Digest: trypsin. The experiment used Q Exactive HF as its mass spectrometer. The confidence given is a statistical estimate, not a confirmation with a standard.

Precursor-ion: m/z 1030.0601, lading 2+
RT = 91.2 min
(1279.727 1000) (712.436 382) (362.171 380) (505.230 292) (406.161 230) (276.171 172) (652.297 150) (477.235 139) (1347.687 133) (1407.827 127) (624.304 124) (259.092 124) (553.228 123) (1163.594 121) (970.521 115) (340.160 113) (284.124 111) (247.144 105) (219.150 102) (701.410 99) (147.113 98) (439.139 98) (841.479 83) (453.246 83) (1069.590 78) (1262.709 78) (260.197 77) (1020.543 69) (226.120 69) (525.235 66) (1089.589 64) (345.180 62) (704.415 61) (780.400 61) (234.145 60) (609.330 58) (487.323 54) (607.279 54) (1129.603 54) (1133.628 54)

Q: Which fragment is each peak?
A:
147.113 → y1 +K
260.197 → y2 +I
487.323 → y4 +NL
712.436 → y6 +PQ
841.479 → y7 +E
970.521 → y8 +E
1069.590 → y9 +V
1279.727 → y11 +PL
1407.827 → y12 +K
704.415 → y12²⁺
247.144 → b2 +VF
362.171 → b3 +D
505.230 → b4 +E[Methyl]
652.297 → b5 +F
780.400 → b6 +K
1089.589 → b9 +PLV
1347.687 → b11 +EE
1262.709 → y11-NH3
219.150 → a2
477.235 → a4
624.304 → a5
226.120 → int PQ
259.092 → int DE[Methyl]
276.171 → int FK
340.160 → int PQN
406.161 → int FDE[Methyl]
453.246 → int PQNL
553.228 → int FDE[Methyl]F

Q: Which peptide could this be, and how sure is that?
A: VFDE[Methyl]FKPLVEEPQNLIK
Reliability: strong
Alternatives: none found

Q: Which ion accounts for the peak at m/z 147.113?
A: m/z 147.113 is assigned as y1, that is, the last residue (K), charge 1+.

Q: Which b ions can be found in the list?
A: b2, b3, b4, b5, b6, b9 and b11.

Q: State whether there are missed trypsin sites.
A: No.